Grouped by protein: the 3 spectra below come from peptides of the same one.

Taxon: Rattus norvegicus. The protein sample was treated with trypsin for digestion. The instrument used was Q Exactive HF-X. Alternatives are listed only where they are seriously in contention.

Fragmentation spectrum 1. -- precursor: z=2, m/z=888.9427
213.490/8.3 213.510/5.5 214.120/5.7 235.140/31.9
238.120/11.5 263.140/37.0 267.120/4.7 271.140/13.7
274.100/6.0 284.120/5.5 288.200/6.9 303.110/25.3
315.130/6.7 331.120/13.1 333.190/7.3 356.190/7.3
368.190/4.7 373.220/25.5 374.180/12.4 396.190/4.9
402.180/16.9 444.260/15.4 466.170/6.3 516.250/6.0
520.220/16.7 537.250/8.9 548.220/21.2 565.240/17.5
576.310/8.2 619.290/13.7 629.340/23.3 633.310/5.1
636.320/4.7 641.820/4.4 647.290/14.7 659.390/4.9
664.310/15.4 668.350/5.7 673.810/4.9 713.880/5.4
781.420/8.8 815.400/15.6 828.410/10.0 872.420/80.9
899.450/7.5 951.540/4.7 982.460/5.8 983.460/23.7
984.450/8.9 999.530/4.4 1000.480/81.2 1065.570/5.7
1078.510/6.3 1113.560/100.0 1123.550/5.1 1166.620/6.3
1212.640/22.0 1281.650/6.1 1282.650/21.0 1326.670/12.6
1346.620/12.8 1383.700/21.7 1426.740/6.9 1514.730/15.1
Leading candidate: VYMGNVIQGGEGQAPTR - 0.99
Assigned peaks:
y3	373.220
y4	444.260
y6	629.340
y8	815.400
y9	872.420
y10	1000.480
y11	1113.560
y12	1212.640
y13	1326.670
y14	1383.700
y15	1514.730
b2	263.140
b5	565.240
b6	664.310
y3-NH3	356.190
y10-H2O	982.460
y10-NH3	983.460
b5-NH3	548.220
b6-NH3	647.290
a2	235.140
a5	537.250
a6	636.320
int. NV	214.120
int. GNV	271.140
int. MGN	303.110
int. EGQ	315.130
int. MGNV	402.180

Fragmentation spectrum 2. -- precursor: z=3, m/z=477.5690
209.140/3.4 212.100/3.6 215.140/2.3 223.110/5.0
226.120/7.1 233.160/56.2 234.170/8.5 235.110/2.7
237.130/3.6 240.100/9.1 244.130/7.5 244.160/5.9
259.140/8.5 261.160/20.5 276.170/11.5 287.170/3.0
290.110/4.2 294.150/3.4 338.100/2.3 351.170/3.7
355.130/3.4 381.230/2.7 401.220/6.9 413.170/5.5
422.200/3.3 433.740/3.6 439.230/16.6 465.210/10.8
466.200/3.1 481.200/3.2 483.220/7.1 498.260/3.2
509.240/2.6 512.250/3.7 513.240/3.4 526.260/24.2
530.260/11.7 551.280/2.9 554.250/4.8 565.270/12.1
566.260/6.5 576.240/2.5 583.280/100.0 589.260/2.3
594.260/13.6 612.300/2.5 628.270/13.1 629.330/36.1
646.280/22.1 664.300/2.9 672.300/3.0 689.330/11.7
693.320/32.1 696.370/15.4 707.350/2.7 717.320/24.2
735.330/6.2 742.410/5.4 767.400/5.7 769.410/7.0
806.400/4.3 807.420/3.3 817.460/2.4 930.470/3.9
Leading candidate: EQDKYAIGSYTR - 0.99
Assigned peaks:
y2	276.170
y3	439.230
y4	526.260
y5	583.280
y6	696.370
y7	767.400
y8	930.470
b5	664.300
b6	735.330
y2-NH3	259.140
y3-NH3	422.200
y4-NH3	509.240
y5-H2O	565.270
y5-NH3	566.260
b2-H2O	240.100
b3-H2O	355.130
b4-H2O	483.220
b5-H2O	646.280
b6-H2O	717.320
int. YA	235.110
int. DK	244.130

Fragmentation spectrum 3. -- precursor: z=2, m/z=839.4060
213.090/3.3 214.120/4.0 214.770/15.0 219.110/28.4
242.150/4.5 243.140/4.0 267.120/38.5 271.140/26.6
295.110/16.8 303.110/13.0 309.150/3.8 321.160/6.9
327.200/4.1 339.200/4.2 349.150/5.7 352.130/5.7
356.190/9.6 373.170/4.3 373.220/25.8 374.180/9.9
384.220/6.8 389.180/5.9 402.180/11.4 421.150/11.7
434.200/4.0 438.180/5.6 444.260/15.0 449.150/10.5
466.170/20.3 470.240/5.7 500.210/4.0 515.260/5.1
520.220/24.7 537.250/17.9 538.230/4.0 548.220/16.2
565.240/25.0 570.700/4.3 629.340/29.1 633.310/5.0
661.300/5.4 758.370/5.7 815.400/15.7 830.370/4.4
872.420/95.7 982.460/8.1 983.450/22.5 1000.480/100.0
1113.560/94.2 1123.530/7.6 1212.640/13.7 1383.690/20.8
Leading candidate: YMGNVIQGGEGQAPTR - 0.99
Assigned peaks:
y3	373.220
y4	444.260
y6	629.340
y7	758.370
y8	815.400
y9	872.420
y10	1000.480
y11	1113.560
y12	1212.640
y14	1383.690
b2	295.110
b3	352.130
b4	466.170
b5	565.240
y3-NH3	356.190
y10-H2O	982.460
y10-NH3	983.450
b4-NH3	449.150
b5-NH3	548.220
b6-NH3	661.300
a2	267.120
a4	438.180
a5	537.250
int. NV	214.120
int. IQ	242.150
int. GNV	271.140
int. MGN	303.110
int. NVI	327.200
int. GNVI	384.220
int. MGNV	402.180

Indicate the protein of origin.
Acetyl-CoA acetyltransferase, mitochondrial (Acat1, P17764).

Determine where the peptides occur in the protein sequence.
VYMGNVIQGGEGQAPTR (86-102), YMGNVIQGGEGQAPTR (87-102), EQDKYAIGSYTR (207-218).

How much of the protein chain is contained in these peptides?
In residues: 29 of 424, or 7%.